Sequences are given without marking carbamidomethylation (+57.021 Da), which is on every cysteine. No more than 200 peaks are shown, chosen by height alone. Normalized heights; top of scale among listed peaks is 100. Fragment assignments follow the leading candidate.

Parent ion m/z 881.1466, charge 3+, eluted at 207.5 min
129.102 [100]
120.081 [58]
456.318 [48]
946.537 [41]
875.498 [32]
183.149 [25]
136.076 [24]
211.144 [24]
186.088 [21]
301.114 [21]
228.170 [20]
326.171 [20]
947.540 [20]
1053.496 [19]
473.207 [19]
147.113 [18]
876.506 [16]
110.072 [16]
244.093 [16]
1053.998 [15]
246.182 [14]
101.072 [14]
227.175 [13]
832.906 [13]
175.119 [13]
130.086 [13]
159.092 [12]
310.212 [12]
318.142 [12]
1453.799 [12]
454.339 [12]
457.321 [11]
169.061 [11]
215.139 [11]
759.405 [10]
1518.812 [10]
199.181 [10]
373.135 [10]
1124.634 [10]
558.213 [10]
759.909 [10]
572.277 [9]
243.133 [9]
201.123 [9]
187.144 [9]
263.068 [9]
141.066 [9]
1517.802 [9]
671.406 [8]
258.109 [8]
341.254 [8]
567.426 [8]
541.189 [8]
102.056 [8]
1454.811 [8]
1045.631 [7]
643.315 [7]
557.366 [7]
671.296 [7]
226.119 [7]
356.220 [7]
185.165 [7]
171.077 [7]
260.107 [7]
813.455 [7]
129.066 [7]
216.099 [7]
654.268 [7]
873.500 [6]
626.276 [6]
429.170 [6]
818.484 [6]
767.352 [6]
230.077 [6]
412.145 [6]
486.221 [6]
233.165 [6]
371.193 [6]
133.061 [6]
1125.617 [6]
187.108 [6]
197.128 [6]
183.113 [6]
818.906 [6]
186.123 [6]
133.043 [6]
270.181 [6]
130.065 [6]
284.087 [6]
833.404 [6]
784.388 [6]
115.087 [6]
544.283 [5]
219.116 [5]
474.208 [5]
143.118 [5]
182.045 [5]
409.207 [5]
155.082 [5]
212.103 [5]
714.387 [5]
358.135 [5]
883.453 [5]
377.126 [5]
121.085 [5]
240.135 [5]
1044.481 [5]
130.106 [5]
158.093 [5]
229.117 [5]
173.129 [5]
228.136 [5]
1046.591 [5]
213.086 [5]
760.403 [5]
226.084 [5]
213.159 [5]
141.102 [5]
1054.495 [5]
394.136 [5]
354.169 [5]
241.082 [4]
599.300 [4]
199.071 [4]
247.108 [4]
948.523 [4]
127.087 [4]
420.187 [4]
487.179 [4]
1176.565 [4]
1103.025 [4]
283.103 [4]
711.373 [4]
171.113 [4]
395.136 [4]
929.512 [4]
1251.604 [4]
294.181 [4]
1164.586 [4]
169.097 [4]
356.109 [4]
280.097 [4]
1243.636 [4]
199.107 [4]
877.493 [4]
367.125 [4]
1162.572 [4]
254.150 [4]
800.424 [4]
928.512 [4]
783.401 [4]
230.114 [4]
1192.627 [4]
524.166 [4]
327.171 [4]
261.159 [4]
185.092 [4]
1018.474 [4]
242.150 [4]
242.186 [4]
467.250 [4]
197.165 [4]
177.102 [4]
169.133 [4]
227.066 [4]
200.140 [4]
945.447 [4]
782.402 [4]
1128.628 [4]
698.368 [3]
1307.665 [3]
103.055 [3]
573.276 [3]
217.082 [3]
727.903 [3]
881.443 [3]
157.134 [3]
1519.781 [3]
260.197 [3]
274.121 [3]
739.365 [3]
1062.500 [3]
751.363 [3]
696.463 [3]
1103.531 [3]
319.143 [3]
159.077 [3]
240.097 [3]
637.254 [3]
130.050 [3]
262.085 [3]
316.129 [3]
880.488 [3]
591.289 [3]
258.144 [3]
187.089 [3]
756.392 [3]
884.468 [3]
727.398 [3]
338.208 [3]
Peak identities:
147.113 y_1
246.182 y_2
456.318 y_4
557.366 y_5
671.406 y_6
818.484 y_7
875.498 y_8
946.537 y_9
1307.665 y_12
1517.802 y_14
759.405 y_14^2
186.088 b_2
301.114 b_3
429.170 b_4
558.213 b_5
671.296 b_6
784.388 b_7
883.453 b_8
1124.634 b_10
129.102 y_1-18
130.086 y_1-17
228.170 y_2-18
341.254 y_3-18
270.181 y_5-18^2
1453.799 y_14-64
169.061 b_2-17
283.103 b_3-18
284.087 b_3-17
412.145 b_4-17
541.189 b_5-17
654.268 b_6-17
767.352 b_7-17
158.093 a_2
756.392 a_7
228.136 int(VAG)
310.212 int(PLV)
319.143 int(GFN)
326.171 int(PLD)
338.208 int(ELL-18)
356.220 int(ELL)
358.135 int(NDQ)
371.193 int(QEL)
373.135 int(DQE)
420.187 int(GFNT)
454.339 int(LLVK)
473.207 int(PLDM[Oxidation])
486.221 int(DQEL)
487.179 int(NDQE)
572.277 int(PLDM[Oxidation]V)
643.315 int(PLDM[Oxidation]VA)
101.072 Imm-Q
102.056 Imm-E
120.081 Imm-F
121.085 Imm-F iso1
187.089 b_2 iso1
457.321 y_4 iso1
474.208 int(PLDM[Oxidation]) iso1
573.276 int(PLDM[Oxidation]V) iso1
759.909 y_14^2 iso1
760.403 y_14^2 iso2
876.506 y_8 iso1
947.540 y_9 iso1
1454.811 y_14-64 iso1
1518.812 y_14 iso1
Ranking:
1. ANDQELLVKIPLDM[Oxidation]VAGFNTPLVK 99%
Chemical formula: C119H197N29O36S
Error: -0.6 ppm
Intensity explained: 50%
Bond coverage: 17 of 23

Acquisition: Organism: Homo sapiens. Conditions of this sample: material: peripheral blood mononuclear cells; treatment: inflammatory stimulation plus dexamethasone; extract: cytoplasmic proteins. The experiment used HCD for fragmentation.